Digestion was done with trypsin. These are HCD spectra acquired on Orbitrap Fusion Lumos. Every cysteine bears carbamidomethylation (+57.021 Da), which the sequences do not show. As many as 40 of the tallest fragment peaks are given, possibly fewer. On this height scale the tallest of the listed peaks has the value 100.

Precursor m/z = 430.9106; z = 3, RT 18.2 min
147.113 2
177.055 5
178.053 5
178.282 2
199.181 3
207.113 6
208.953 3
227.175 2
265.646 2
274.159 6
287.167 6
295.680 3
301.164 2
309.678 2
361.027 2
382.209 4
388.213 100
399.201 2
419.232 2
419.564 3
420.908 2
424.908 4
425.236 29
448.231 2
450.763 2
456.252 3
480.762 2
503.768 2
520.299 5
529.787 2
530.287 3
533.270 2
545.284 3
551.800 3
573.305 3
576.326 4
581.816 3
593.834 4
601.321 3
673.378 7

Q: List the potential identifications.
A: SFRRAPSWRK [99%]

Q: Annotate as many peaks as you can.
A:
147.113  y(1)
207.113  a(2)
265.646  b(4)-NH3++
274.159  b(4)++
301.164  b(5)-NH3++
309.678  b(5)++
424.908  precursor-H2O+++
425.236  precursor-NH3+++
450.763  y(7)++
520.299  y(8)-NH3++
530.287  b(4)-NH3
576.326  y(4)
593.834  y(9)-NH3++
601.321  b(5)-NH3
673.378  y(5)

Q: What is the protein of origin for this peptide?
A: Liprin-alpha-1 (PPFIA1, Q13136, Homo sapiens), residues 1133 to 1142; it is shared, with other genes numbering 1.

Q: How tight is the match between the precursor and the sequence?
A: -0.4 ppm, based on a calculated m/z of 430.9108.

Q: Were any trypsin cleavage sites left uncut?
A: Uncut after R3, R4 and R9; total 3.